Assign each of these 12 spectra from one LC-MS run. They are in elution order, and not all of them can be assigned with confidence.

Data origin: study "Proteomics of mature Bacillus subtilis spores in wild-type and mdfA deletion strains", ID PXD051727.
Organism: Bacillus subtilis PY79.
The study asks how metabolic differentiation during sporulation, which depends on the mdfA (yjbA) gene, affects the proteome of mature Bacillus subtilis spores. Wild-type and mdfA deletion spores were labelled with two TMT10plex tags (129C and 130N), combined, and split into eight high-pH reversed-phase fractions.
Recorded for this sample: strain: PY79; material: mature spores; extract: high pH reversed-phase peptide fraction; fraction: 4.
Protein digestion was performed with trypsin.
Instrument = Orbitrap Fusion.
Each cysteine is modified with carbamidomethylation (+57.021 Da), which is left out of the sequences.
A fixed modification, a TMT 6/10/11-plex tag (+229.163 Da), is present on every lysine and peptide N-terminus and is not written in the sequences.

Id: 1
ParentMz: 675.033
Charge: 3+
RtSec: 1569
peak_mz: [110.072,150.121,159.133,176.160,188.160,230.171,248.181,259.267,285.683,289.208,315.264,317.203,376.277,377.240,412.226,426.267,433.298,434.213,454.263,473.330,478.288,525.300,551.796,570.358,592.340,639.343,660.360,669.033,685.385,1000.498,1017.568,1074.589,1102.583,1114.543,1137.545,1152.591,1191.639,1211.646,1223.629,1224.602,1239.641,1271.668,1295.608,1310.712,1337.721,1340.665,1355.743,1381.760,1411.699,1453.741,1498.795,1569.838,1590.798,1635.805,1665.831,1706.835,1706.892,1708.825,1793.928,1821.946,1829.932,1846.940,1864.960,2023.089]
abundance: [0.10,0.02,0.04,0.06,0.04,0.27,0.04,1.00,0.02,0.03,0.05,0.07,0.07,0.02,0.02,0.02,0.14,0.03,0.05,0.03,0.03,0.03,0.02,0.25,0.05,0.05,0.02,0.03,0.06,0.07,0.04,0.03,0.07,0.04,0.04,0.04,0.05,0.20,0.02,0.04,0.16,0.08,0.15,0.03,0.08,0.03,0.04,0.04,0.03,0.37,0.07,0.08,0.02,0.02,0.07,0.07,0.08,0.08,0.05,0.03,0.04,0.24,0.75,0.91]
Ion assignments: -
Ranked matches: unidentified

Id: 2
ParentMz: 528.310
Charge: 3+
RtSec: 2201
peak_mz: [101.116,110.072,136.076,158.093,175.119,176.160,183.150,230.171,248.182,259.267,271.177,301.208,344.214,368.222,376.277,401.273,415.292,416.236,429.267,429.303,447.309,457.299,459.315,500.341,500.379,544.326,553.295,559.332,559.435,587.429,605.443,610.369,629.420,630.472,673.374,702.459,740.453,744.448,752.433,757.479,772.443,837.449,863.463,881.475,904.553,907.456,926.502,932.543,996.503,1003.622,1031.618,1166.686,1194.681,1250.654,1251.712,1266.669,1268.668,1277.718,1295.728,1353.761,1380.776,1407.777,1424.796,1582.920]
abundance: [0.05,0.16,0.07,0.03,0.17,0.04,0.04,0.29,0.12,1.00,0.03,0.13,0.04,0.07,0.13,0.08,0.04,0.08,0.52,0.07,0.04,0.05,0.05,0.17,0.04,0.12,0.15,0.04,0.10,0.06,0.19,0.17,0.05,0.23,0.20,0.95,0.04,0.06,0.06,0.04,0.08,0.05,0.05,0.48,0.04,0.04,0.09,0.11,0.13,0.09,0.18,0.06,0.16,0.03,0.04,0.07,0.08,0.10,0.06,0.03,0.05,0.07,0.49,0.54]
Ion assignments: y1 +R at 175.119; y6 at 752.433; y7 +E at 881.475; y8 +N[Deamidated] at 996.503; b1 +K at 587.429; b2 +N[Deamidated] at 702.459; b4 +ET at 932.543; b5 +V at 1031.618; b6 +Y at 1194.681; b7 +T at 1295.728; y1-17 at 158.093; y2-17 at 271.177; y7-18 at 863.463; b7-18 at 1277.718; a1 at 559.435; a4 at 904.553; a5 at 1003.622; a6 at 1166.686; parent at 1582.920; immonium Y at 136.076; cleaved tag at 230.171
Ranked matches:
#1 KN[Deamidated]ETVYTIR 0.99

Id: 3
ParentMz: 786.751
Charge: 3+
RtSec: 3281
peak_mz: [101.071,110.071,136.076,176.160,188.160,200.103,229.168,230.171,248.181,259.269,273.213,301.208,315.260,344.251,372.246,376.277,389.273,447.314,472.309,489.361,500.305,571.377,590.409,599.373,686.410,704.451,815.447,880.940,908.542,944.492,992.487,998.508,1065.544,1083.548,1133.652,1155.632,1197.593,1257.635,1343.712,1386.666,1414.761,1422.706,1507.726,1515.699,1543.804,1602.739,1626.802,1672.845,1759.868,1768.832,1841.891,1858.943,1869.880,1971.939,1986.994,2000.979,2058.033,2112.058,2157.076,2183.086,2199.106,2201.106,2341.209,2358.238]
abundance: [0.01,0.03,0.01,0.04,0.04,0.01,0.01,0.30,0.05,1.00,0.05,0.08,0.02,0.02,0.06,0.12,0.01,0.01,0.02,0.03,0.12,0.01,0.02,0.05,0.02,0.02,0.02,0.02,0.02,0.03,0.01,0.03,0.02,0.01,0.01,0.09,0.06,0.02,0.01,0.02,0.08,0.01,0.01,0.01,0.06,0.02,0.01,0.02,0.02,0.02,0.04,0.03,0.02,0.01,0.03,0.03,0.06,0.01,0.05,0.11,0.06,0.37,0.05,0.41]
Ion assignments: -
Ranked matches: unknown

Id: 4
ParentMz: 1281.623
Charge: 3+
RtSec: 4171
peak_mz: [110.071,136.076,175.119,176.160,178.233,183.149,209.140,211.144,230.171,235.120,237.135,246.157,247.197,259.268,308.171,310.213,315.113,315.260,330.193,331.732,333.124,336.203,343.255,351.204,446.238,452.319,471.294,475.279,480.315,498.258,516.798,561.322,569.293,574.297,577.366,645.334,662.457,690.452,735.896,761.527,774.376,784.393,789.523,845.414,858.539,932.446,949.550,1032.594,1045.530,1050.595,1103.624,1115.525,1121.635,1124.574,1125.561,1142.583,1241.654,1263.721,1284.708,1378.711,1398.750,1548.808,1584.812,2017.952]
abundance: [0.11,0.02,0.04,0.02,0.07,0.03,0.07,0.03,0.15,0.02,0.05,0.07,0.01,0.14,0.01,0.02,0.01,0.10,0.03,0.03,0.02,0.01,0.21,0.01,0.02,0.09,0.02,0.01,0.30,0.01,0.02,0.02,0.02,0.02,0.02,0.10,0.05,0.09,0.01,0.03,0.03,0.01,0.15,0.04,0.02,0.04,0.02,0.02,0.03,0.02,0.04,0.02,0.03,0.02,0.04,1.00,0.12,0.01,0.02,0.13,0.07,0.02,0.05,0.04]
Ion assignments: y1 +R at 175.119; y2 +A at 246.157; y4 +AE at 446.238; y5 +Q at 574.297; y6 +A at 645.334; y7 +E at 774.376; y8 +A at 845.414; y9 +S at 932.446; y10 +L at 1045.530; y11 +P at 1142.583; y12 +V at 1241.654; y13 +H at 1378.711; y15 +AV at 1548.808; b1 +L at 343.255; b2 +H at 480.315; b3 +P at 577.366; b4 +L at 690.452; b5 +V at 789.523; b6 +C at 949.550; b6^2 at 475.279; b7 +T at 1050.595; b8 +A at 1121.635; b8^2 at 561.322; b9 +Y at 1284.708; b10 +N at 1398.750; b12 +AD at 1584.812; y11-18 at 1124.574; y11-17 at 1125.561; b7-18 at 1032.594; b7-18^2 at 516.798; b8-18 at 1103.624; b12-17^2 at 784.393; a1 at 315.260; a2 at 452.319; a4 at 662.457; a5 at 761.527; internal PL-28 at 183.149; internal VH-28 at 209.140; internal PL at 211.144; internal HP at 235.120; internal VH at 237.135; internal AVH at 308.171; internal PLV at 310.213; internal CTA-18 at 315.113; internal CTA at 333.124; internal VHV at 336.203; internal PLSAE at 498.258; internal PLSAEA at 569.293; immonium H at 110.071; immonium Y at 136.076; cleaved tag at 230.171
Ranked matches:
#1 LHPLVCTAYNADFDGDQM[Oxidation]AVHVPLSAEAQAEAR isolated at M+1 0.98

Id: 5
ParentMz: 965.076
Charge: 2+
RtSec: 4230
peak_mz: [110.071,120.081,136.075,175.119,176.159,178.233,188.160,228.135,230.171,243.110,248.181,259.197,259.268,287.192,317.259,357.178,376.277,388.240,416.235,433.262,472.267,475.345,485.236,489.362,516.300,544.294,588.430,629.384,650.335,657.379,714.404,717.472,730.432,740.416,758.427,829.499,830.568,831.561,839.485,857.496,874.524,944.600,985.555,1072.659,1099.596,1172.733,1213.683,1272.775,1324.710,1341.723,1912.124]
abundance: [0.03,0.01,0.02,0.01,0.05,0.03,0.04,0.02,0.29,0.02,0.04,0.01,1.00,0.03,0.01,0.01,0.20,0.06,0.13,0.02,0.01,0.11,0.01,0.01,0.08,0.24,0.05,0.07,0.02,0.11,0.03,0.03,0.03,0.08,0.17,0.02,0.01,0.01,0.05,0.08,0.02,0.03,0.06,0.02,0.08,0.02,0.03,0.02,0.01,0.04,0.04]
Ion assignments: y1 +K at 376.277; y2 +V at 475.345; y3 +I at 588.430; y4 +E at 717.472; y6 +NL at 944.600; y7 +Q at 1072.659; y9 +TV at 1272.775; b1 +G at 287.192; b2 +E at 416.235; b3 +Q at 544.294; b4 +I at 657.379; b5 +T at 758.427; b6 +V at 857.496; b7 +Q at 985.555; b8 +N at 1099.596; b10 +LE at 1341.723; b5-18 at 740.416; b6-18 at 839.485; b10-17 at 1324.710; a1 at 259.197; a2 at 388.240; a3 at 516.300; a4 at 629.384; a5 at 730.432; a6 at 829.499; internal VQ at 228.135; internal QN at 243.110; internal NLE at 357.178; internal QNLE at 485.236; cleaved tag at 230.171
Ranked matches:
#1 GEQITVQNLEIVK 0.99

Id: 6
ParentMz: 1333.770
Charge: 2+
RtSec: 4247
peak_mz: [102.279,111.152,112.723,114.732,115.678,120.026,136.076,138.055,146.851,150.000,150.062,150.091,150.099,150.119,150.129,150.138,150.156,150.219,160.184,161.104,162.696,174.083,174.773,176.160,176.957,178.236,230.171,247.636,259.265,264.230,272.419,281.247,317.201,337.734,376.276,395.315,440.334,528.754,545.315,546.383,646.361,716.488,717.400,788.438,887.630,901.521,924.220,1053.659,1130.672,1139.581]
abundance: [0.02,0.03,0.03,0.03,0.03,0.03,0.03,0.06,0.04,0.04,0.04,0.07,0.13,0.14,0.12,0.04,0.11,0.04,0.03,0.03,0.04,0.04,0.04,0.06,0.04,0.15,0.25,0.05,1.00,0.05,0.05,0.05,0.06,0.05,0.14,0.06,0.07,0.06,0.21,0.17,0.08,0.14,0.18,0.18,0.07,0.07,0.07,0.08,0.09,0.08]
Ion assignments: y1 +K at 376.276; y3 +GI at 546.383; y5 +GI at 716.488; y9 at 1130.672; b1 +S at 317.201; b3 +ID at 545.315; b4 +T at 646.361; b5 +A at 717.400; b6 +A at 788.438; b7 +I at 901.521; immonium Y at 136.076; cleaved tag at 230.171
Ranked matches:
#1 SIDTAAIYKNEEGVGIGIK isolated at M+1 0.70
#2 SIDTAAIYKN[Deamidated]EEGVGIGIK 0.30
Deamidation and a 13C precursor both add about 1 Da.

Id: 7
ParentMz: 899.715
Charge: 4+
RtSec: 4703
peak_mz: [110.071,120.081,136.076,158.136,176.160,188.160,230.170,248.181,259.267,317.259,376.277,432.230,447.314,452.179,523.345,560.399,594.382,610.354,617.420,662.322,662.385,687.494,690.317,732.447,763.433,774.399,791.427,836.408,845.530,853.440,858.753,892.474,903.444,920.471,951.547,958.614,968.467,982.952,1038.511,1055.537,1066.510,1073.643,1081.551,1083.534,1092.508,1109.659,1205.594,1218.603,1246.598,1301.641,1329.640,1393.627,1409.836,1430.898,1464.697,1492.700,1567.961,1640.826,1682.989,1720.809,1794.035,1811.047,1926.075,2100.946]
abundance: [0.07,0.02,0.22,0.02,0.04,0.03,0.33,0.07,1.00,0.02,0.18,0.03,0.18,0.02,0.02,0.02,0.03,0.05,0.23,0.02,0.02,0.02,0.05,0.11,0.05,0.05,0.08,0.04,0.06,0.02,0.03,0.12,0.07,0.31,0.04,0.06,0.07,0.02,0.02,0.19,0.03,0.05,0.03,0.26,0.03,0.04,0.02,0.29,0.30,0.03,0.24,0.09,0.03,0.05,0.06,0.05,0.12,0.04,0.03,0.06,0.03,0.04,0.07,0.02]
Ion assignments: y1 +K at 376.277; y2 +A at 447.314; y3 +I at 560.399; y4 +G at 617.420; y5 +D at 732.447; y6 +L at 845.530; y7 +L at 958.614; y8 +D at 1073.643; y9 +K at 1430.898; y10 +H at 1567.961; y11 +N[Deamidated] at 1682.989; y12 +Q at 1811.047; y13 +D at 1926.075; y18^3 at 892.474; b3 +RFE at 662.385; b4 +E at 791.427; b5 +E at 920.471; b6 +Y at 1083.534; b7 +Y at 1246.598; b8 +M[Oxidation] at 1393.627; y12-17 at 1794.035; b4-17 at 774.399; b5-17 at 903.444; b6-17 at 1066.510; b8-64 at 1329.640; b9-64 at 1492.700; b11-64 at 1720.809; b14-64 at 2100.946; a4 at 763.433; a6 at 1055.537; a7 at 1218.603; internal N[Deamidated]HK at 610.354; immonium H at 110.071; immonium F at 120.081; immonium Y at 136.076; cleaved tag at 230.170
Ranked matches:
#1 RFEEEYYM[Oxidation]YLDQN[Deamidated]HKDLLDGIAK isolated at M+1 0.85
#2 RFEEEYYM[Oxidation]YLDQ[Deamidated]NHKDLLDGIAK isolated at M+1 0.05

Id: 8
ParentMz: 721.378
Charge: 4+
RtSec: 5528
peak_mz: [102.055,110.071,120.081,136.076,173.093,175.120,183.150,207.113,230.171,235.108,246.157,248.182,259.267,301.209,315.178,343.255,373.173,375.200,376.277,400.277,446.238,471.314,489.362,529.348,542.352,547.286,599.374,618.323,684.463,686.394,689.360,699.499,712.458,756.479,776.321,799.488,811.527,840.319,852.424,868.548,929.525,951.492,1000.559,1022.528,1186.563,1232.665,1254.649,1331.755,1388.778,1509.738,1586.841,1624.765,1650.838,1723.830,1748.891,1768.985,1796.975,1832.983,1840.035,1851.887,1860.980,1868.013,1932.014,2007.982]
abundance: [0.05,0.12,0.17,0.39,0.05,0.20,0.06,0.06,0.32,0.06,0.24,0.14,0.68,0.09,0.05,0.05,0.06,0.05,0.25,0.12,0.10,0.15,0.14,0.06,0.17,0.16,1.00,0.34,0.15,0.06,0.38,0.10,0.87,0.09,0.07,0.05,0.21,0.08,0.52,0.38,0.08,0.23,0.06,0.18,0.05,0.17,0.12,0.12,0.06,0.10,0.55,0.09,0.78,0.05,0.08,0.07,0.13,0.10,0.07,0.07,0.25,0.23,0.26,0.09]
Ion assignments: y1 +R at 175.120; y2 +A at 246.157; y3 +E at 375.200; y4 +A at 446.238; y5 +T at 547.286; y6 +A at 618.323; y7 +A at 689.360; y8 +Y at 852.424; y9 +V at 951.492; y10 +A at 1022.528; y12 +PL at 1232.665; b1 +A at 301.209; b2 +V at 400.277; b3 +A at 471.314; b4 +A at 542.352; b5 +G at 599.374; b6 +I at 712.458; b7 +V at 811.527; b8 +G at 868.548; b12 at 1331.755; b13 +G at 1388.778; b15 +M[Oxidation]D at 1650.838; b17 +PL at 1860.980; b18 +A at 1932.014; y16-64 at 1624.765; y17-64 at 1723.830; y18-64 at 1851.887; y20-64 at 2007.982; b15-64 at 1586.841; b17-64 at 1796.975; b18-64 at 1868.013; a6 at 684.463; a17 at 1832.983; internal AT at 173.093; internal YA-28 at 207.113; internal YA at 235.108; internal ATAE at 373.173; immonium E at 102.055; immonium Y at 136.076; cleaved tag at 230.171
Ranked matches:
#1 AVAAGIVGVQVDGM[Oxidation]DPLAVYAATAEAR, carrying a sodium ion in place of a proton (+21.982 Da) at an undetermined site 0.90

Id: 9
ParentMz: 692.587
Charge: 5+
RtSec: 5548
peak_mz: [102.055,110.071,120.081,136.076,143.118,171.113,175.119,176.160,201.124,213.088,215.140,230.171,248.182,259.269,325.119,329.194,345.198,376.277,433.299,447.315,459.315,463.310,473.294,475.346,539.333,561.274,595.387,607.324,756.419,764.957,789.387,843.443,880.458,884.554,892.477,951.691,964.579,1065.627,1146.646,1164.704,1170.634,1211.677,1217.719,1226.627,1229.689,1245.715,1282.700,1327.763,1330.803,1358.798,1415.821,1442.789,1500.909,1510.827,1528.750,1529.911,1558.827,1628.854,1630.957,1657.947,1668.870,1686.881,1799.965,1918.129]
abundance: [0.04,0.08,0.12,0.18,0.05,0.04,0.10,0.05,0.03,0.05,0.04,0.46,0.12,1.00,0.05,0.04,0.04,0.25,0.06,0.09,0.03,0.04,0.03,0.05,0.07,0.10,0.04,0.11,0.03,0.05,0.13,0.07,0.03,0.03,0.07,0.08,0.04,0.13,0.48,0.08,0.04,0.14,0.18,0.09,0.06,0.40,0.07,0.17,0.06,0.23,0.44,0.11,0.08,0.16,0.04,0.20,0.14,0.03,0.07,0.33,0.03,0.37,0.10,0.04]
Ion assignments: y1 +R at 175.119; y5 at 607.324; y6 +K at 964.579; y7 +T at 1065.627; y8 +V at 1164.704; y9 +Y at 1327.763; y10 +D at 1442.789; y12 +AD at 1628.854; y13^2 +G at 843.443; b1 +D at 345.198; b3 +SE at 561.274; b5 +ID at 789.387; b6 +K at 1146.646; b7 +V at 1245.715; b8 +I at 1358.798; b9 +G at 1415.821; b10^2 +L at 764.957; b11 +E at 1657.947; a7 at 1217.719; a8 at 1330.803; internal IG-28 at 143.118; internal IG at 171.113; internal VT at 201.124; internal TK at 459.315; internal DK at 473.294; immonium E at 102.055; immonium F at 120.081; immonium Y at 136.076; cleaved tag at 230.171
Ranked matches:
#1 DSEIDKVIGLEIGADDYVTKPFSTR isolated at M+3 0.99

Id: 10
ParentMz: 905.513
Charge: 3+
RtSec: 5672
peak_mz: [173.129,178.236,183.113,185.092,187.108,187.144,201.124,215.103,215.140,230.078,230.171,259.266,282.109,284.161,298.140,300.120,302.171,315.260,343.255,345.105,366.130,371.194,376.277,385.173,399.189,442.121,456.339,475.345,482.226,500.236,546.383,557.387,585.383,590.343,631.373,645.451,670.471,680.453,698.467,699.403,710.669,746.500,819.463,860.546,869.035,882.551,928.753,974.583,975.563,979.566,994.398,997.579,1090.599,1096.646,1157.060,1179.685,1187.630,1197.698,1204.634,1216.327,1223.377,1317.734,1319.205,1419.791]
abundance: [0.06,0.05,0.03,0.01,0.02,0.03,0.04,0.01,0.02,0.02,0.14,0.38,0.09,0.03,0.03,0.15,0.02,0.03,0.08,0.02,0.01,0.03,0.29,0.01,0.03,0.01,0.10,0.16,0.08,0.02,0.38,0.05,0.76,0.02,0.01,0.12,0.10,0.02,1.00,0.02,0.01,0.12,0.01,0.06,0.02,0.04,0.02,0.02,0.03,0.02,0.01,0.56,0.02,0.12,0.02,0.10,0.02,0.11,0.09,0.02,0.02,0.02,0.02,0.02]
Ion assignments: y1 +K at 376.277; y2 +V at 475.345; y3 +A at 546.383; y4 +V at 645.451; y5 +T at 746.500; y6 +N at 860.546; y7 +N[Deamidated] at 975.563; y8 +D at 1090.599; y9 +N at 1204.634; y10 +L at 1317.734; b1 +L at 343.255; b2 +L at 456.339; b3 +E at 585.383; b4 +I at 698.467; b6 +PS at 882.551; b7 +D at 997.579; b8 +V at 1096.646; b9 +T at 1197.698; b4-18 at 680.453; b7-18 at 979.566; b9-18 at 1179.685; a1 at 315.260; a3 at 557.387; a4 at 670.471; internal VT-28 at 173.129; internal VT-18 at 183.113; internal PS at 185.092; internal DV-28 at 187.108; internal TL-28 at 187.144; internal VT at 201.124; internal DV at 215.103; internal TL at 215.140; internal ND at 230.078; internal PSD-18 at 282.109; internal TVT-18 at 284.161; internal PSD at 300.120; internal TVT at 302.171; internal NDN[Deamidated] at 345.105; internal PSDV at 399.189; internal PSDVT at 500.236; cleaved tag at 230.171
Ranked matches:
#1 LLEIPSDVTVTLNDN[Deamidated]NTVAVK 0.85
#2 LLEIPSDVTVTLNDNN[Deamidated]TVAVK 0.05
#3 LLEIPSDVTVTLN[Deamidated]DNNTVAVK 0.05
The site of the modification is ambiguous.

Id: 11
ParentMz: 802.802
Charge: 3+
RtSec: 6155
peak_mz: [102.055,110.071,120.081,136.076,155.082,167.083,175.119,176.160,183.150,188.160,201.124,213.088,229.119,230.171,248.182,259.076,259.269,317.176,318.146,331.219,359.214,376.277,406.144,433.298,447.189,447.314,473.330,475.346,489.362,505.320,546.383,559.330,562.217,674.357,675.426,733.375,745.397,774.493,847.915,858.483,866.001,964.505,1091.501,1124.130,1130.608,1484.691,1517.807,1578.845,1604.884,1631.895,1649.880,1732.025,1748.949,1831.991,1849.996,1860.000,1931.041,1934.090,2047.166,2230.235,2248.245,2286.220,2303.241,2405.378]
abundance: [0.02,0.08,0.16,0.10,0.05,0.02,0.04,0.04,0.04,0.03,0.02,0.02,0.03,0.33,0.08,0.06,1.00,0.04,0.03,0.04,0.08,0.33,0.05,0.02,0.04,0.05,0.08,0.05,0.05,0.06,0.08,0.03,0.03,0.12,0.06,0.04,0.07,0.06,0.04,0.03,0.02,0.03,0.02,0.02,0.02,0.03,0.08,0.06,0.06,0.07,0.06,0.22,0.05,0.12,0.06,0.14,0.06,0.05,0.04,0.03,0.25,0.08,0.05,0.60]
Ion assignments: y1 +K at 376.277; y2 +V at 475.346; y3 +A at 546.383; y4 +E at 675.426; y5 +V at 774.493; b1 +E at 359.214; b3 +IS at 559.330; b4 +N[Deamidated] at 674.357; b5 +A at 745.397; b6 +L at 858.483; b12 at 1517.807; a1 at 331.219; immonium E at 102.055; cleaved tag at 230.171
Ranked matches:
#1 EISN[Deamidated]ALRDTVSTIVEAVK isolated at M+2 0.90

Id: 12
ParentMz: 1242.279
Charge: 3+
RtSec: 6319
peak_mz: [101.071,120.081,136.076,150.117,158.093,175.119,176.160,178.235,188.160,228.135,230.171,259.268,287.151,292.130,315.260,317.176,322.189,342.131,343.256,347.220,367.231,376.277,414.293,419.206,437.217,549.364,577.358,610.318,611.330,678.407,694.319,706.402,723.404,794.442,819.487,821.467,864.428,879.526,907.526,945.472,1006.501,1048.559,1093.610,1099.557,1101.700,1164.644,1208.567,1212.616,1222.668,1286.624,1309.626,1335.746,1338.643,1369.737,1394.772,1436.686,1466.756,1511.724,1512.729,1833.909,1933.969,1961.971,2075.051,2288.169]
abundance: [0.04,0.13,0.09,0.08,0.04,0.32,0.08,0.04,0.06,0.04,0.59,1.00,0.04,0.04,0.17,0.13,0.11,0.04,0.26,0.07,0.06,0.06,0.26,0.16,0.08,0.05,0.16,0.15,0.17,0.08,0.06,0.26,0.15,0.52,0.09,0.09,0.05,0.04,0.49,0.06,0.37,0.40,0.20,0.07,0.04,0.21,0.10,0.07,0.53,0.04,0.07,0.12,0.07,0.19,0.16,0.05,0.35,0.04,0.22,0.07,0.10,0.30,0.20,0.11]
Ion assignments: y1 +R at 175.119; y3 +FD at 437.217; y5 +QE at 694.319; y7 +AV at 864.428; y9 +AA at 1006.501; y11 +SD at 1208.567; y13 +VQ[Deamidated] at 1436.686; y23^2 at 1338.643; b1 +L at 343.256; b2 +A at 414.293; b3 +Y at 577.358; b4 +E at 706.402; b5 +I at 819.487; b7 +ND at 1048.559; b10 +FRD at 1466.756; b13 +GFY at 1833.909; b14 +Q at 1961.971; b15 +I at 2075.051; b17 +VN at 2288.169; y1-17 at 158.093; y3-18 at 419.206; a1 at 315.260; a3 at 549.364; a4 at 678.407; a14 at 1933.969; internal IN at 228.135; internal YQ at 292.130; immonium Q at 101.071; immonium F at 120.081; immonium Y at 136.076; cleaved tag at 230.171
Ranked matches:
#1 LAYEINDFRDGFYQIVNVQ[Deamidated]SDAAAVQEFDR isolated at M+1 0.75
#2 LAYEINDFRDGFYQIVNVQSDAAAVQEFDR isolated at M+2 0.05
#3 LAYEINDFRDGFYQIVN[Deamidated]VQSDAAAVQEFDR isolated at M+1 0.05
Deamidation and a 13C precursor both add about 1 Da.